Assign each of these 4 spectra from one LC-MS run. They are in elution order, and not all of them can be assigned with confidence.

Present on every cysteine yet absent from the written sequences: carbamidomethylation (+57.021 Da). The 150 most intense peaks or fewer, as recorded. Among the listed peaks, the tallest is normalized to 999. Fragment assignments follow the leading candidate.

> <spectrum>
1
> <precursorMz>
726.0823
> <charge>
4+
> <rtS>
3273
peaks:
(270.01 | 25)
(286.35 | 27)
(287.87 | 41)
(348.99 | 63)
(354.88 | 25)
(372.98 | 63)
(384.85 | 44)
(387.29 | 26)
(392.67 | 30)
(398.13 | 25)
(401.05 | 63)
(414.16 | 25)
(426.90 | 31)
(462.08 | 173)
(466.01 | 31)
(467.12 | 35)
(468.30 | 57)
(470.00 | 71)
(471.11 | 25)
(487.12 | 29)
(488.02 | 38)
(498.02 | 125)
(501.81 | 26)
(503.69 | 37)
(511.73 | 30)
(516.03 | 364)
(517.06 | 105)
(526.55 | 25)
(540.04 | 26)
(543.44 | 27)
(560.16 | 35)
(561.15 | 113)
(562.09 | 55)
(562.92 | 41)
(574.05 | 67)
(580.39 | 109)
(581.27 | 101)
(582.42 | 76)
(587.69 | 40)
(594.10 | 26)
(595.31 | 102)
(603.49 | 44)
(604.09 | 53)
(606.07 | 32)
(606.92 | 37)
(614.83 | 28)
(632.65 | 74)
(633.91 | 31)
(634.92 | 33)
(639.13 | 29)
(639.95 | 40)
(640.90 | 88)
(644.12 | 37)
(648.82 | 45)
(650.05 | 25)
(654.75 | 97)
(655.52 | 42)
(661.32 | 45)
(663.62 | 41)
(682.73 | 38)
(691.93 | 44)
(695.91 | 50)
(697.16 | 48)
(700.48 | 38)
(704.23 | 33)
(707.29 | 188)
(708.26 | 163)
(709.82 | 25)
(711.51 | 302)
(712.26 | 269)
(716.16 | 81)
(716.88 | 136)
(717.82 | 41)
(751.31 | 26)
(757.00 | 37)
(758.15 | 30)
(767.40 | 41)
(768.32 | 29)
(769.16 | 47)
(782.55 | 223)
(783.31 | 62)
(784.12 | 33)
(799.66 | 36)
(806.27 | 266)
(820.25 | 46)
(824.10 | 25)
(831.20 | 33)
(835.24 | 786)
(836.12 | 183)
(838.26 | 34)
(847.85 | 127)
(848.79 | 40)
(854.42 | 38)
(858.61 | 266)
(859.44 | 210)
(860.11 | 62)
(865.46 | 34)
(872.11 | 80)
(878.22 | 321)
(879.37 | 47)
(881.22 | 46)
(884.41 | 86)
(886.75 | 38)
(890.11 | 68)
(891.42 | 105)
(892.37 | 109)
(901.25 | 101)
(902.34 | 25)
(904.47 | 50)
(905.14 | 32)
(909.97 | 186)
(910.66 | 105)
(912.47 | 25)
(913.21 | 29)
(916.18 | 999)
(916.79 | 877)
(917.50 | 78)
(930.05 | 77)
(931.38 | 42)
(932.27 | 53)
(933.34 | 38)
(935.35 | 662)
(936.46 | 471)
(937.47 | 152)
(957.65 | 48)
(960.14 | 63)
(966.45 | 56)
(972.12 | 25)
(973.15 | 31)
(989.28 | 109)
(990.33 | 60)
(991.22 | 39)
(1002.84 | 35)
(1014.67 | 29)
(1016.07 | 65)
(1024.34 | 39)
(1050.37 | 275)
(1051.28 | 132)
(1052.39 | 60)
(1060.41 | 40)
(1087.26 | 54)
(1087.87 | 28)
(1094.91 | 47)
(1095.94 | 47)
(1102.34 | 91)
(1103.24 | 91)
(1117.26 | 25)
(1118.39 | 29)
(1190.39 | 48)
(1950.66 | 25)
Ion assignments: 414.16 y(4); 711.51 y(6) +HC; 931.38 y(8) +YG; 891.42 y(15) 2+; 782.55 y(21) 3+; 806.27 y(22) 3+ +A; 835.24 y(23) 3+ +S; 878.22 y(25) 3+ +GA; 916.18 y(26) 3+ +N[Deamidated]; 270.01 b(3) +GPN[Deamidated]; 398.13 b(5) +GA; 712.26 b(9); 854.42 b(11) +AA; 892.37 b(19) 2+; 1050.37 y(18)-H2O 2+; 847.85 y(14) 2+ or b(18)-H2O 2+
Call: GPN[Deamidated]GASAGVAAQHSQCFAAWYGHCPGLK as its M+1 isotope
Estimated confidence: 90%
Modified residues: deamidation on N3; Matched intensity: 28%; Backbone bonds with an ion: 12 of 27

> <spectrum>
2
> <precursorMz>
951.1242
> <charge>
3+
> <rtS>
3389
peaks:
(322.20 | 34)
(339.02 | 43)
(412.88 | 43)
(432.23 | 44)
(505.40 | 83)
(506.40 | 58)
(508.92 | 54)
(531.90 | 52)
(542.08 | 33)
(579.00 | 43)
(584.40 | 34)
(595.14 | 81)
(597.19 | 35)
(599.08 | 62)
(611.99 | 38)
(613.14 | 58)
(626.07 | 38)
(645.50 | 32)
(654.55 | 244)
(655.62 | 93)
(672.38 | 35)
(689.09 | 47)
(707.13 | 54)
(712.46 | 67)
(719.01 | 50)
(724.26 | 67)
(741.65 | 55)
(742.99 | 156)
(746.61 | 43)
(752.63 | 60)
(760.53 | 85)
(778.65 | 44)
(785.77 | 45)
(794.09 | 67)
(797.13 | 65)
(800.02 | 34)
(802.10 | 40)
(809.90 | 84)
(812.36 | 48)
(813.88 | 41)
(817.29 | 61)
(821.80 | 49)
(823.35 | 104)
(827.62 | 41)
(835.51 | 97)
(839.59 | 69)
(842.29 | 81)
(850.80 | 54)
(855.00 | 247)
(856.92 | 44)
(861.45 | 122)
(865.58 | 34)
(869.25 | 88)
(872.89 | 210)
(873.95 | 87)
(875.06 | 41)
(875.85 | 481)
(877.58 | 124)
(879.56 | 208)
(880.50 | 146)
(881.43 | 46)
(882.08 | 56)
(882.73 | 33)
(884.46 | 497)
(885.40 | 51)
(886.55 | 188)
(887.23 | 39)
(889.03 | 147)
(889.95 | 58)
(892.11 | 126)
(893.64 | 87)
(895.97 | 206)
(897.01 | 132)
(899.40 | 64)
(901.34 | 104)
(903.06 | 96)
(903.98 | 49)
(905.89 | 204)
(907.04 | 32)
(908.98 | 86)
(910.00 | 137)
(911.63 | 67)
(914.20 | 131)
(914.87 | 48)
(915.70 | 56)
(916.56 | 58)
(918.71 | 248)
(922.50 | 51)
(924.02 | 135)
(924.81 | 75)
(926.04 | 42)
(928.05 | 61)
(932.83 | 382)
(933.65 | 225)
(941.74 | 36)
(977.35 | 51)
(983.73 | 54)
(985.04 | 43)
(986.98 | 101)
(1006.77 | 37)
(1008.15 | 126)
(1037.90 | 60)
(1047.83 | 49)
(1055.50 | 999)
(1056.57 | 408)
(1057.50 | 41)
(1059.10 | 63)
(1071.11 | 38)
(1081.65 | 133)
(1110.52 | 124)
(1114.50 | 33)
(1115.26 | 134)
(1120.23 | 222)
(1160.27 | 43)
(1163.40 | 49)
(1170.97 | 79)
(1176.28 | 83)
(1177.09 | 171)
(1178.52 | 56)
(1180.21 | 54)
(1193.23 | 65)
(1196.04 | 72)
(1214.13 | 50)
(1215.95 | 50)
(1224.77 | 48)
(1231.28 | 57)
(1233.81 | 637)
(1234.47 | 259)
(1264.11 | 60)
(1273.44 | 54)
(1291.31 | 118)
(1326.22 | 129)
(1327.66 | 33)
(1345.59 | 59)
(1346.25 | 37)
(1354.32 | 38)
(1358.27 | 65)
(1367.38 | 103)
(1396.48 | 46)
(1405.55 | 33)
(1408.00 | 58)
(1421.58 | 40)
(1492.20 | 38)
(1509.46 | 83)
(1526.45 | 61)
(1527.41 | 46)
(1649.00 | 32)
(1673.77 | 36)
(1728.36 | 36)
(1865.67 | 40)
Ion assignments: 712.46 y(6); 505.40 y(9) 2+ +EPA; 654.55 y(12) 2+ +PSN; 719.01 y(13) 2+ +E; 869.25 y(16) 2+ +VMA; 1055.50 y(19) 2+ +PM[Oxidation]Q; 1233.81 y(22) 2+ +NNQ; 884.46 y(24) 3+ +AL; 595.14 b(6)-H2O
Call: EAALNNQPM[Oxidation]QVMAEPSNEPAPALFHK as its M+1 isotope
Estimated confidence: 70%
Not ruled out: EAALNNQ[Deamidated]PMQVM[Oxidation]AEPSNEPAPALFHK (10%); EAALNNQ[Deamidated]PM[Oxidation]QVMAEPSNEPAPALFHK (5%)

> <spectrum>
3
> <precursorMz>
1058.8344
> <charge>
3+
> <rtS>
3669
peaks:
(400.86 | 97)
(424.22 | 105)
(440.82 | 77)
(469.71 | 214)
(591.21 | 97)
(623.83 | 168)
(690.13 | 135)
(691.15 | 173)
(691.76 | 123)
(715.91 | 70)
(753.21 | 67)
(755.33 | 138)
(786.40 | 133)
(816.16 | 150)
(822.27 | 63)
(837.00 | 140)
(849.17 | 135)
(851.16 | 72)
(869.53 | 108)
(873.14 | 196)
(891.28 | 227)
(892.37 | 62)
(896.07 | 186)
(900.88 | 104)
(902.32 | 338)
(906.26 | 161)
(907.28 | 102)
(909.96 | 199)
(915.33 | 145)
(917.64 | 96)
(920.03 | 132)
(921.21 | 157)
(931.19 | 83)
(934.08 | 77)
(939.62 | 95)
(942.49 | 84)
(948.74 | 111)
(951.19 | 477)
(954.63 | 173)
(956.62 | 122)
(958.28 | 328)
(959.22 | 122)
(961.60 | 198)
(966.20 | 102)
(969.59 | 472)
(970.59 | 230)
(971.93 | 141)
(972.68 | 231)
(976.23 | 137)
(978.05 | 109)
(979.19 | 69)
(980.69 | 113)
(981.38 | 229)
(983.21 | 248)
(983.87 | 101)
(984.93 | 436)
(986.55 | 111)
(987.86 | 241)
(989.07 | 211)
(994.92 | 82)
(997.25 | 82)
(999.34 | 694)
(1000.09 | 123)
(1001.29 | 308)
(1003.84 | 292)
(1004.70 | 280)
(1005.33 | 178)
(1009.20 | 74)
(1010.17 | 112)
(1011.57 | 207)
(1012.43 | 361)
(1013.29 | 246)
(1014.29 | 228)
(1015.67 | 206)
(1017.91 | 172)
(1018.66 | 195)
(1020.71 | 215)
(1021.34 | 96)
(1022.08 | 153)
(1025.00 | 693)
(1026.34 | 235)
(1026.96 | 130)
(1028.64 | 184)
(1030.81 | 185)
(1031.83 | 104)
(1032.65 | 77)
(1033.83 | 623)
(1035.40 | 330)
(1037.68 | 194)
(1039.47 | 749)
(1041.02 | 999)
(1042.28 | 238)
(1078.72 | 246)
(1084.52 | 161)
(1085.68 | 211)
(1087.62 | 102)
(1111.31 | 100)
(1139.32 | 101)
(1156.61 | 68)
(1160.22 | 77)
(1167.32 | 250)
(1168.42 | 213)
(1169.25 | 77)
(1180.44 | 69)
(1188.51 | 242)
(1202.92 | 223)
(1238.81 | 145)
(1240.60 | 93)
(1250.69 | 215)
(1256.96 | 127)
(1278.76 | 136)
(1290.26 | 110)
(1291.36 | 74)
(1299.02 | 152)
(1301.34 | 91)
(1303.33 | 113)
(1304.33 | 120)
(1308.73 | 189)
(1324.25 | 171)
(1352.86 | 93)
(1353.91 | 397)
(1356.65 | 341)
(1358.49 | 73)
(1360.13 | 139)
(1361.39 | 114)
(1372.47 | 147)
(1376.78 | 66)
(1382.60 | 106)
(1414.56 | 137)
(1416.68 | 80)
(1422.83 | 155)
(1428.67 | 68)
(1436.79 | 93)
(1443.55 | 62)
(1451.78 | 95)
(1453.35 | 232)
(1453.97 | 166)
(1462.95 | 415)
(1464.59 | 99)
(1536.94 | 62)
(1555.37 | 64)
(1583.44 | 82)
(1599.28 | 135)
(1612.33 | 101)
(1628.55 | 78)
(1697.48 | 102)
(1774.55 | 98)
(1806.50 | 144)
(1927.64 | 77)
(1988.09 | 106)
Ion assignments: 1035.40 y(9); 1382.60 y(12) +SPY; 951.19 y(17) 2+; 1001.29 y(18) 2+ +T; 1303.33 y(24) 2+; 1353.91 y(25) 2+ +T; 1462.95 y(27) 2+ +AF; 1416.68 b(26) 2+; 1180.44 y(10)-H2O; 822.27 b(8)-H2O; 1084.52 b(10)-H2O; 1156.61 b(11)-NH3
Call: SYAFTQAAYVATSDSTQSPYPSQ[Deamidated]HLEAPR
Estimated confidence: 35%
Not ruled out: SYAFTQAAYVATSDSTQSPYPSQHLEAPR as its M+1 isotope (25%); none of these (40%)
The extra dalton could be deamidation or an isotope peak.

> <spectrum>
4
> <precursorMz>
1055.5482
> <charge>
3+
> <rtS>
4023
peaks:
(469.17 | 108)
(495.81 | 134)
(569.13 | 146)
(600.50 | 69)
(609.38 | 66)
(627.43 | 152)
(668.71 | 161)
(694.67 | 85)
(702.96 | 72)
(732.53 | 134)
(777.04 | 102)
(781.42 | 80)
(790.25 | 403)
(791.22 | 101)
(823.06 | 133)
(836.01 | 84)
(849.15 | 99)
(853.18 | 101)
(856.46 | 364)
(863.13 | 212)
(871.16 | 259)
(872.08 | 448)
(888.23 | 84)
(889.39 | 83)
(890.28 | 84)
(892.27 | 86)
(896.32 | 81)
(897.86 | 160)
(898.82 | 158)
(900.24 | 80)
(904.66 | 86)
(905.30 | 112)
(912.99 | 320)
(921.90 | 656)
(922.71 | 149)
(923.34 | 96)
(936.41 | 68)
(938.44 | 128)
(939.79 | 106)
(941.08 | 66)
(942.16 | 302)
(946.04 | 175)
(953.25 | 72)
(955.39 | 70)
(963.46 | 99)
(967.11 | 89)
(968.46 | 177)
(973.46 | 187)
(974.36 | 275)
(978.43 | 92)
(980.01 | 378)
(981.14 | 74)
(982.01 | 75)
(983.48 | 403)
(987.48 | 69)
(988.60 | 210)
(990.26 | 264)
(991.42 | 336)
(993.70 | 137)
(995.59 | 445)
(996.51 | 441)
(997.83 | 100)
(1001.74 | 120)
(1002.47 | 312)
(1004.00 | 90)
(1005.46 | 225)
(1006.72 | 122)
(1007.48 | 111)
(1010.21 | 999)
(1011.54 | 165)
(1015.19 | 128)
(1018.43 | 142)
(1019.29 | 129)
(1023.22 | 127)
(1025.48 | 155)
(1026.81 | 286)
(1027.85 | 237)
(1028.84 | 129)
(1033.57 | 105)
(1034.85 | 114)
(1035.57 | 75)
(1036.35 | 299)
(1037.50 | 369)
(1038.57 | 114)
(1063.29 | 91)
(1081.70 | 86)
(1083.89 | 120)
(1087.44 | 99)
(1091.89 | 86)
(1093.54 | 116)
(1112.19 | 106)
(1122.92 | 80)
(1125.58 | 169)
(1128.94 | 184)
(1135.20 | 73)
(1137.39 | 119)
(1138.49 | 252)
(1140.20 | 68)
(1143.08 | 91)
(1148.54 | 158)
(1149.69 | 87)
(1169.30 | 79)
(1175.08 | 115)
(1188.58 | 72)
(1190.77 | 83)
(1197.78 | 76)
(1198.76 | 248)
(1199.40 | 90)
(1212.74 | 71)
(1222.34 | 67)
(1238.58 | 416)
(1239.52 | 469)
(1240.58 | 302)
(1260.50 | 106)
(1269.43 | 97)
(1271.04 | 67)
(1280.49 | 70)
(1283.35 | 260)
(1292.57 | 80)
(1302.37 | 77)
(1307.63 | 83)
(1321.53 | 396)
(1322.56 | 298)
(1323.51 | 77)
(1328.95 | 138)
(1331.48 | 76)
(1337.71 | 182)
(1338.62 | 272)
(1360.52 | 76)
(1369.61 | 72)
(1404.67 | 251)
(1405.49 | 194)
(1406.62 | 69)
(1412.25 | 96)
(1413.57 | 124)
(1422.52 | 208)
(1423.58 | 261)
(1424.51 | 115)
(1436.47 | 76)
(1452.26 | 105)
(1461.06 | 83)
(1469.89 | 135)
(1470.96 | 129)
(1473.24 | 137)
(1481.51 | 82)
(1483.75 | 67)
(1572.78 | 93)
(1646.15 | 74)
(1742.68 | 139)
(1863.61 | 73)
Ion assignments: 469.17 y(4); 627.43 y(6) +GT; 790.25 y(7) +Y; 990.26 y(9) +TV; 495.81 y(9) 2+; 1137.39 y(10) +F; 1238.58 y(11) +T; 1337.71 y(12) +V; 823.06 y(15) 2+ +YGS; 921.90 y(17) 2+ +TP; 1198.76 y(22) 2+; 942.16 y(26) 3+; 980.01 y(27) 3+ +L; 1093.54 b(10); 1321.53 b(12) +VE; 1422.52 b(13) +T; 963.46 b(18) 2+; 1087.44 b(20) 2+ +TF; 791.22 y(7) isotope; 1322.56 b(12) isotope
Call: ILLDQGQTHSVETPYGSVTFTVYGTPKPK as its M+1 isotope
Estimated confidence: 90%
Modified residues: none; Matched intensity: 20%; Backbone bonds with an ion: 14 of 28

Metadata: The enzyme used for digestion was trypsin. Fragmentation technique: CID. The fragment scans are low resolution (about ±0.5 m/z).